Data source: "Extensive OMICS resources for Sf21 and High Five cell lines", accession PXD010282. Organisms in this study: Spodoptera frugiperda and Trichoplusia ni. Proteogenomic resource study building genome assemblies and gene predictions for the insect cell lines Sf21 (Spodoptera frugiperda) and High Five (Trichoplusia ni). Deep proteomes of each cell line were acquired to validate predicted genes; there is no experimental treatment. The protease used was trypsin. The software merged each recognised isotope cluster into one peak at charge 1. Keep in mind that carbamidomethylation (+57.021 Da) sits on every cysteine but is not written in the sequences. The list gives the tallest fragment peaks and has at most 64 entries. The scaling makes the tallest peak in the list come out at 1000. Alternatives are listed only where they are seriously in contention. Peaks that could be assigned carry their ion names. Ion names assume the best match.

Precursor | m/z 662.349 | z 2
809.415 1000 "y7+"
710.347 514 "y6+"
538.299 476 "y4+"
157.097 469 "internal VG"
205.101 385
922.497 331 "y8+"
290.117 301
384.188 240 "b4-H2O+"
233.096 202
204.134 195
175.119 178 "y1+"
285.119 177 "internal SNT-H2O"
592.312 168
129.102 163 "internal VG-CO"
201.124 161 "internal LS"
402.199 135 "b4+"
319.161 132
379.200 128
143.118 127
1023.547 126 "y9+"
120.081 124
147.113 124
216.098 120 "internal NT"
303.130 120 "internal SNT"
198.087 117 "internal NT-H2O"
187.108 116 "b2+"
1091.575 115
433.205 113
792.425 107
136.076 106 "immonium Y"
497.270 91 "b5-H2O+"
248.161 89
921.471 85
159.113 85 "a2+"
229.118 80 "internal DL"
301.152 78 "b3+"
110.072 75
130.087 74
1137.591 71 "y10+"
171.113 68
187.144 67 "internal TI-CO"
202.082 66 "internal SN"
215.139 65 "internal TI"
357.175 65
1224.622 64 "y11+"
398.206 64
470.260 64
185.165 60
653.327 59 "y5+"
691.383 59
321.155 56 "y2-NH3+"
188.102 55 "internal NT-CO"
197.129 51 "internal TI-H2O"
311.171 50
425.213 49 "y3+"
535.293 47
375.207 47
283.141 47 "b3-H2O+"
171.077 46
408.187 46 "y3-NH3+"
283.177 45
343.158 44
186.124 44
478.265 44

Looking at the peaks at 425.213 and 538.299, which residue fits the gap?
The residue matching the gap of 113.086 is leucine or isoleucine (L/I), residue mass 113.084.

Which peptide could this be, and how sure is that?
VSNTIVGDLSYR
Confidence: 0.99

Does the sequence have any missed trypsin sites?
The peptide contains none.

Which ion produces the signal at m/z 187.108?
The peak at m/z 187.108 is the ion b2+, which here means the first 2 residues (VS), charge 1+.